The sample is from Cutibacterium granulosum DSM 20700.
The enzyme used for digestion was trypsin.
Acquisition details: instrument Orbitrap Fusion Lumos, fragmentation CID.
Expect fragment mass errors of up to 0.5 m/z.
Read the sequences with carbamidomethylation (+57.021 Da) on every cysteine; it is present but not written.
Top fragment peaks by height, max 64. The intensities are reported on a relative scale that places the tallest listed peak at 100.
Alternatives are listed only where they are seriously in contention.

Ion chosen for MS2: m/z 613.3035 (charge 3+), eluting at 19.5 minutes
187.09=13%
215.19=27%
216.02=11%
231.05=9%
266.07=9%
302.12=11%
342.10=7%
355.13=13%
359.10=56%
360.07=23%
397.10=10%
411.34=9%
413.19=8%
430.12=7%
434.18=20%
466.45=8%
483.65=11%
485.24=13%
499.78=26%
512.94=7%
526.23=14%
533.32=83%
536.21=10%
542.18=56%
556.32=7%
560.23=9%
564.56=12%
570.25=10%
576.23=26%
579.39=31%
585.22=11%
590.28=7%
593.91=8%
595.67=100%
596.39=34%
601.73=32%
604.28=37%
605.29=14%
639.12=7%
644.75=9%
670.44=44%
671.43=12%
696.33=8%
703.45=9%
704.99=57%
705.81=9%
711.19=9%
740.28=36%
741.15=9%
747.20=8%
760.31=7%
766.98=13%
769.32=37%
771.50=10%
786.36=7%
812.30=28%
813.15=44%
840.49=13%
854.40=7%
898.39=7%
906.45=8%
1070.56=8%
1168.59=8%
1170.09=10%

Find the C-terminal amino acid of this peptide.
Arginine, symbol R.

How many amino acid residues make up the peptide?
Residue count: 16.

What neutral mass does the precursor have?
1836.889 Da; that is (m/z − 1.00728) times 3.

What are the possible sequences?
LTSQGSHETQVHVQMR (near certain, 99%)

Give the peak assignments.
  187.09 a2
  215.19 b2
  302.12 b3
  413.19 b4-NH3
  430.12 b4
  434.18 y3
  499.78 y8++
  512.94 y13+++
  526.23 b10-H2O++
  533.32 y4
  542.18 y14+++
  556.32 b6-H2O
  564.56 y9++
  585.22 b11++
  670.44 y5
  671.43 y5 isotope
  704.99 y12++
  711.19 b7
  766.98 b14++
  769.32 y6
  812.30 y14++
  840.49 b8
  1168.59 b11

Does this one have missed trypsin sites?
The peptide contains none.

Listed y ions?
y3, y4, y5, y6, y8, y9, y12, y13 and y14.

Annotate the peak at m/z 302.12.
The ion b3 gives the peak at m/z 302.12; it corresponds to the first 3 residues (LTS), charge 1+.

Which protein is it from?
Nicotinate-nucleotide pyrophosphorylase [carboxylating] (L860_05385, A0A9X5R151), residues 89 to 104.